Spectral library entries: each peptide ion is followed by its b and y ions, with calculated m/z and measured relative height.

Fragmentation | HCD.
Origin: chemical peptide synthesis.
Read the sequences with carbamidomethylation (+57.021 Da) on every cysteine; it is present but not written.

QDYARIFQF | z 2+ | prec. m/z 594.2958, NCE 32
166.086 73 y1
244.093 29 b2
294.145 17 y2
374.193 5 b6^2+
407.156 8 b3
447.727 5 b7^2+
511.756 28 b8^2+
634.294 20 b5
710.398 23 y5
747.378 13 b6
781.436 49 y6
894.447 59 b7
944.499 100 y7
1022.505 16 b8
1059.526 48 y8

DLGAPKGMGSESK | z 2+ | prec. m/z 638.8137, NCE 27
147.113 9 y1
229.118 16 b2
234.145 37 y2
286.140 67 b3
357.177 26 b4
460.729 43 y9^2+
496.247 13 y10^2+
507.241 5 y5
524.758 50 y11^2+
581.300 46 y12^2+
695.303 21 y7
770.387 4 b8
823.398 4 y8
920.451 100 y9
991.488 3 y10
1043.483 16 b11
1048.509 20 y11
1130.515 5 b12

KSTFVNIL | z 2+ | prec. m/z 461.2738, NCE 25
132.102 51 y1
216.134 1 b2
245.186 16 y2
282.163 4 b5^2+
317.182 2 b3
339.184 14 b6^2+
359.229 3 y3
395.727 7 b7^2+
458.297 1 y4
464.250 15 b4
563.319 21 b5
677.362 100 b6
790.446 70 b7

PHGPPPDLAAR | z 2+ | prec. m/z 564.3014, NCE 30
175.119 6 y1
235.119 86 b2
246.156 1 y2
292.140 14 b3
317.193 1 y3
370.208 3 y7^2+
418.735 9 y8^2+
430.277 15 y4
515.775 46 y10^2+
642.357 3 y6
739.410 11 y7
836.462 55 y8
893.484 100 y9
1030.543 3 y10

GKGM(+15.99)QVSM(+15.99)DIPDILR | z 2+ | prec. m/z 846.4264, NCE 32
175.119 26 y1
186.124 14 b2
288.203 5 y2
390.181 5 b4
401.287 42 y3
613.367 100 y5
617.308 14 b6
704.340 3 b7
726.451 45 y6
817.916 4 y14^2+
841.478 18 y7
966.402 10 b9
988.513 12 y8
1075.545 58 y9
1079.486 12 b10
1174.614 16 y10
1291.566 3 b12
1302.672 5 y11

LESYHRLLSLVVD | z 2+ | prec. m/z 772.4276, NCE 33
134.045 43 y1
233.113 34 y2
243.134 36 b2
330.166 13 b3
450.240 17 b7^2+
506.782 33 b8^2+
550.298 100 b9^2+
606.840 97 b10^2+
656.375 56 b11^2+
705.909 10 b12^2+
1012.557 16 b8
1051.626 12 y9
1212.674 34 b10
1311.742 27 b11

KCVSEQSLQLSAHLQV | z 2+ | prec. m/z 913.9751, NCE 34
246.145 21 y2
289.133 78 b2
388.201 56 b3
475.233 20 b4
496.288 97 y4
604.276 28 b5
630.816 19 b11^2+
654.357 62 y6
732.334 25 b6
734.864 100 b13^2+
767.441 26 y7
791.406 35 b14^2+
819.367 38 b7
855.436 47 b15^2+
895.500 57 y8
932.451 41 b8
1008.584 21 y9
1060.509 37 b9
1095.616 28 y10
1173.593 27 b10
1331.662 65 b12

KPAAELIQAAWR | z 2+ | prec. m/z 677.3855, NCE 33
175.119 32 y1
226.155 24 b2
297.192 12 b3
361.198 8 y2
368.229 13 b4
426.253 1 b8^2+
432.235 11 y3
497.272 10 b5
503.272 19 y4
529.293 1 y9^2+
610.356 12 b6
613.338 44 y11^2+
631.331 46 y5
723.440 8 b7
744.415 56 y6
851.499 3 b8
857.499 50 y7
922.536 3 b9
986.542 44 y8
993.573 5 b10
1057.579 67 y9
1128.616 79 y10
1179.652 3 b11
1225.669 100 y11

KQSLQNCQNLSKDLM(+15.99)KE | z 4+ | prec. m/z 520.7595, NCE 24
148.060 22 y1
229.142 2 b4^2+
257.161 12 b2
276.155 8 y2
293.171 32 b5^2+
344.193 26 b3
350.193 16 b6^2+
390.202 3 y6^2+
407.876 2 y10^3+
423.191 7 y3
430.208 14 b7^2+
433.718 29 y7^2+
457.277 62 b4
461.220 21 y11^3+
490.260 31 y8^2+
494.237 8 b8^2+
499.234 18 y12^3+
515.588 4 b13^3+
541.920 9 y13^3+
547.282 70 y9^2+
551.259 3 b9^2+
579.615 2 y14^3+
585.336 30 b5
602.294 13 b15^3+
608.626 3 y15^3+
611.311 57 y10^2+
651.302 10 y5
651.312 10 y16^3+
651.317 10 b11^2+
691.326 57 y11^2+
699.378 10 b6
748.348 100 y12^2+
772.878 3 b13^2+
779.397 2 y6
812.377 4 y13^2+
859.409 2 b7
866.429 5 y7

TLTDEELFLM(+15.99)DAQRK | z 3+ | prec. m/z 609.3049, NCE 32
147.113 6 y1
215.139 46 b2
216.140 4 y3^2+
251.658 3 y4^2+
303.214 6 y2
309.172 1 y5^2+
316.187 4 b3
382.690 5 y6^2+
431.214 1 b4
431.272 7 y3
439.232 7 y7^2+
502.310 19 y4
512.766 10 y8^2+
560.256 6 b5
569.308 12 y9^2+
617.337 23 y5
633.829 11 y10^2+
698.350 21 y11^2+
755.864 25 y12^2+
764.372 25 y6
802.383 1 b7
806.388 100 y13^2+
862.930 4 y14^2+
877.456 27 y7
1024.524 28 y8
1137.609 10 y9
1266.651 3 y10
1395.694 1 y11

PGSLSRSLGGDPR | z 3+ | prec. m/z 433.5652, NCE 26
155.081 7 b2
175.119 5 y1
242.114 5 b3
272.172 100 y2
343.185 1 b7^2+
355.198 2 b4
399.727 3 b8^2+
456.749 2 b10^2+
501.242 2 y5
514.262 89 b11^2+
529.291 1 y10^2+
572.807 5 y11^2+
601.318 11 y12^2+

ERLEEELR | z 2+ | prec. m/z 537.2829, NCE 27
175.119 14 y1
286.151 5 b2
288.203 71 y2
393.685 1 b6^2+
394.711 1 y6^2+
399.235 1 b3
417.246 8 y3
450.227 1 b7^2+
472.762 55 y7^2+
528.278 100 b4
546.288 10 y4
657.320 10 b5
675.331 5 y5
786.363 44 b6
788.415 10 y6
899.447 9 b7

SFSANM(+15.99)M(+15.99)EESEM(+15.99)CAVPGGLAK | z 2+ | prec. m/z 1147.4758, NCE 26
147.113 1 y1
218.150 2 y2
235.108 1 b2
322.140 1 b3
331.234 1 y3
388.255 2 y4
445.277 2 y5
507.220 1 b5
542.330 100 y6
641.398 6 y7
654.255 1 b6
712.435 2 y8
801.291 1 b7
872.466 3 y9
894.370 1 y16^2+
930.333 1 b8
951.391 2 y17^2+
986.910 1 y18^2+
1019.501 3 y10
1030.426 1 y19^2+
1059.376 2 b9
1146.408 1 b10
1148.544 2 y11
1235.576 5 y12
1275.450 1 b11
1364.618 2 y13
1422.486 1 b12
1493.661 2 y14
1582.516 1 b13
1640.696 2 y15
1653.554 1 b14
1752.622 6 b15
1787.732 1 y16